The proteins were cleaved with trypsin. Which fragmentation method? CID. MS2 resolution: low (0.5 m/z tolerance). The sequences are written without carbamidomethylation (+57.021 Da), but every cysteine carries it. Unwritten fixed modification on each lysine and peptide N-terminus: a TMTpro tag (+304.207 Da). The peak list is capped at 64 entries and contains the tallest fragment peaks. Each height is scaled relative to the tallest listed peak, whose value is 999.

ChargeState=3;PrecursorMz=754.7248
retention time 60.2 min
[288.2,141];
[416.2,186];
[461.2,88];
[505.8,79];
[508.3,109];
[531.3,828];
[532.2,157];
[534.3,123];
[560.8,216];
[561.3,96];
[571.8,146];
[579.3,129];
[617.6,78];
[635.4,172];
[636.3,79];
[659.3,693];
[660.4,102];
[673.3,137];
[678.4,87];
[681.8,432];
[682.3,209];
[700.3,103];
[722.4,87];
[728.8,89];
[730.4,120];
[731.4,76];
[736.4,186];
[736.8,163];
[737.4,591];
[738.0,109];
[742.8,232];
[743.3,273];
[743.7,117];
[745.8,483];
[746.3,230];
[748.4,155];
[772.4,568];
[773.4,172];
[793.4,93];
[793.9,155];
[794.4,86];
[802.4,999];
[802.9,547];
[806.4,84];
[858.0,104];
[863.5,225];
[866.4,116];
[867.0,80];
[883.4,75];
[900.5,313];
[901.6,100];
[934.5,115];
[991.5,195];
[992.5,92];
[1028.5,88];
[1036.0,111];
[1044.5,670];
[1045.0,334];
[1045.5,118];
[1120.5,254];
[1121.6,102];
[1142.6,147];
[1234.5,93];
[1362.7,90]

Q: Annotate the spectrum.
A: 288.2 = y2 | 416.2 = y3 | 531.3 = y4 | 659.3 = y5 | 772.4 = y6 | 900.5 = y7 | 1028.5 = y8 | 1142.6 = y9 | 571.8 = y9 2+ | 700.3 = y11 2+ | 534.3 = b2 | 635.4 = b3 | 748.4 = b4 | 863.5 = b5 | 991.5 = b6 | 1120.5 = b7 | 1234.5 = b8 | 1362.7 = b9 | 681.8 = b9 2+ | 745.8 = b10 2+ | 802.4 = b11 2+ | 866.4 = b12 2+ | 1044.5 = b15 2+ | 883.4 = y7-NH3 | 505.8 = y8-H2O 2+ | 730.4 = b4-H2O | 736.8 = b10-H2O 2+ | 793.4 = b11-H2O 2+ | 532.2 = y4 iso1 | 660.4 = y5 iso1 | 773.4 = y6 iso1 | 901.6 = y7 iso1 | 992.5 = b6 iso1 | 1121.6 = b7 iso1

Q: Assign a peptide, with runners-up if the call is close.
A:
1. TQTLDQENQQLQDQLR (high)